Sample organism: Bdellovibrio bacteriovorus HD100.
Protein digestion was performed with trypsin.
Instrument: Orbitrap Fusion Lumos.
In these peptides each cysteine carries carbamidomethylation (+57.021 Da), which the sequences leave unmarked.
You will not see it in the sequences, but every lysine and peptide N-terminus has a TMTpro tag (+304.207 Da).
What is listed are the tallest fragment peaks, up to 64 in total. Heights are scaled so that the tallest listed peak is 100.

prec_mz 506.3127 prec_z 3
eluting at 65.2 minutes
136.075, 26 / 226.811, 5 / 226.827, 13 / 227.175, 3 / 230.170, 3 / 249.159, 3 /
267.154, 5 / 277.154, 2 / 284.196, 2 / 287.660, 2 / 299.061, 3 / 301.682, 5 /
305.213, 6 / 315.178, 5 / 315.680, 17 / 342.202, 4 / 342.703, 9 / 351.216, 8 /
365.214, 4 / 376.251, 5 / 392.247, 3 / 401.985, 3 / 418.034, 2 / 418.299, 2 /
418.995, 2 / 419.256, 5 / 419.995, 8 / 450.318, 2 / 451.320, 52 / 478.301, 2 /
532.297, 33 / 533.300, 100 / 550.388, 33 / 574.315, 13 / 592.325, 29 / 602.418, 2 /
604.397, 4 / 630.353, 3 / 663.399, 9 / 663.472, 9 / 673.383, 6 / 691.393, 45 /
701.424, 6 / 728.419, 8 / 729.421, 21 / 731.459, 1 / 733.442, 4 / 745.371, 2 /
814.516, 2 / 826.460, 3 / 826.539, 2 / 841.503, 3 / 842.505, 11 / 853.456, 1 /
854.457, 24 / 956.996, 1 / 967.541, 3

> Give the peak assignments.
- y1, 451.320
- y2, 550.388
- y3, 663.472
- y4, 826.539
- b1, 376.251
- b3, 592.325
- b4, 691.393
- b5, 854.457
- b6, 967.541
- b3-H2O, 574.315
- b4-H2O, 673.383
- a4, 663.399
- a5, 826.460
- internal YL-CO, 249.159
- internal YL, 277.154
- imm. Y, 136.075
- cleaved tag, 305.213

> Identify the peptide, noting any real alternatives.
AESVYLVK
Estimated confidence: 99%
Other candidates: n/a

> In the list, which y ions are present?
y1, y2, y3 and y4.

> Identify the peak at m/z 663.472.
mz=663.472; ion=y3; description=the last 3 residues (LVK), charge 1+

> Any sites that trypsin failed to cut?
No, none.

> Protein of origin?
Cyclic AMP receptor protein,catabolite gene activator (Bd3056, Q6MIU2), residues 154 to 161.